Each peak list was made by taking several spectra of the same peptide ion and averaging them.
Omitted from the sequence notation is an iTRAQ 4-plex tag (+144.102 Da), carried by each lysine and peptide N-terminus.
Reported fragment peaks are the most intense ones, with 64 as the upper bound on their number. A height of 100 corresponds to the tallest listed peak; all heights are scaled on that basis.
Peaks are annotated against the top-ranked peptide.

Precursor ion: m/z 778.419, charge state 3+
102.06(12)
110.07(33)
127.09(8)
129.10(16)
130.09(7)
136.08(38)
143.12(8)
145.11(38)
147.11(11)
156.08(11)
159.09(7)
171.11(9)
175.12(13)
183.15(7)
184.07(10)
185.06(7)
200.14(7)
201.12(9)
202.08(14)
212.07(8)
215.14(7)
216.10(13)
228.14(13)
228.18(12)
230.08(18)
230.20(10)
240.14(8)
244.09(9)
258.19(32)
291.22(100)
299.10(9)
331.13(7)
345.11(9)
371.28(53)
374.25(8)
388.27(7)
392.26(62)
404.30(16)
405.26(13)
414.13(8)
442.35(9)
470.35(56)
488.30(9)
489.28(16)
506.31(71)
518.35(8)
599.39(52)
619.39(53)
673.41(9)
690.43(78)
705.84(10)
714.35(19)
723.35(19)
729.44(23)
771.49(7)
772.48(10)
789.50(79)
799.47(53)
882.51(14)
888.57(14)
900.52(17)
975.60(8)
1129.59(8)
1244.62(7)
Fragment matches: y1 +K (291.22), y2 +T (392.26), y3 +N (506.31), y4 +L (619.39), y5 +A (690.43), y6 +V (789.50), y7 +V (888.57), y8 +S (975.60), b1 +L (258.19), b2 +I (371.28), b3 +V (470.35), b4 +E (599.39), b6 +EA (799.47), b7 +T (900.52), b9 +ND (1129.59), b10 +D (1244.62), y2-H2O (374.25), y3-H2O (488.30), y3-NH3 (489.28), y5-NH3 (673.41), y6-H2O (771.49), y6-NH3 (772.48), b7-H2O (882.51), a1 (230.20), a3 (442.35), internal VA-CO (143.12), internal VA (171.11), internal NS-H2O (184.07), internal LN-CO (200.14), internal NS (202.08), internal TN (216.10), internal LN (228.14), internal ND (230.08), internal TND (331.13), internal NDD (345.11), immonium E (102.06), whole tag (145.11)
Sequence: LIVEEATNDDNSVVALNTK
Confidence in the match: high
Runners-up: none
Modified residues: only the fixed ones
Formula: C94[13C]6H169N25[15N]2O36
Intensity explained: 74%
Backbone bonds with an ion: 16 of 18
Order not shown by the fragments: E5-A6, N8-D9

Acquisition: Organism(s): Plasmodium falciparum. The fragments were produced by HCD.